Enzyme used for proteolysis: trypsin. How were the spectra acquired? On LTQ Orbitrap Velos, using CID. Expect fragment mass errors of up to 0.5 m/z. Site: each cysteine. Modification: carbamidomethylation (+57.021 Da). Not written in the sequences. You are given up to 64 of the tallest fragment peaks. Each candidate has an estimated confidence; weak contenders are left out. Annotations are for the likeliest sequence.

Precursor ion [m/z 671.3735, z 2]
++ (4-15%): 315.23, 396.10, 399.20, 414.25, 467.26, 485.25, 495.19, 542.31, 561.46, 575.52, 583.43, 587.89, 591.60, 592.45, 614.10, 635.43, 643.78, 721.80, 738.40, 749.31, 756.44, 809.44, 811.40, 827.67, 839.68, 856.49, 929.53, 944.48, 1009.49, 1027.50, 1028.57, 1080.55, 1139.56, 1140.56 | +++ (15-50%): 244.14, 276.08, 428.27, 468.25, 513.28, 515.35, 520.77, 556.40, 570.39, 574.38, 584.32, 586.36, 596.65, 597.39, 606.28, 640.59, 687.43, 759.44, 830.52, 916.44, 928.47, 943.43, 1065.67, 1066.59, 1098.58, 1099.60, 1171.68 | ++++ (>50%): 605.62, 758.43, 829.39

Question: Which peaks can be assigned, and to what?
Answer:
y2: 244.14
y3: 315.23
b5-H2O: 396.10
b5: 414.25
y4: 428.27
a6: 485.25
b6-H2O: 495.19
b6: 513.28
y5: 515.35
b7: 584.32
y6: 586.36
y7: 687.43
b9-H2O: 738.40
b9: 756.44
y8: 758.43
y8 M+1: 759.44
b10-H2O: 809.44
y9: 829.39
y9 M+1: 830.52
y10: 928.47
y10 M+1: 929.53
b12-H2O: 1009.49
b12: 1027.50
b13-H2O: 1080.55
b13: 1098.58
b13 M+1: 1099.60
y13: 1171.68

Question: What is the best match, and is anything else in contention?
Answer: AVGGEVAATASLAPK
Posterior probability: 99%

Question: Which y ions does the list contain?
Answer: y2, y3, y4, y5, y6, y7, y8, y9, y10 and y13.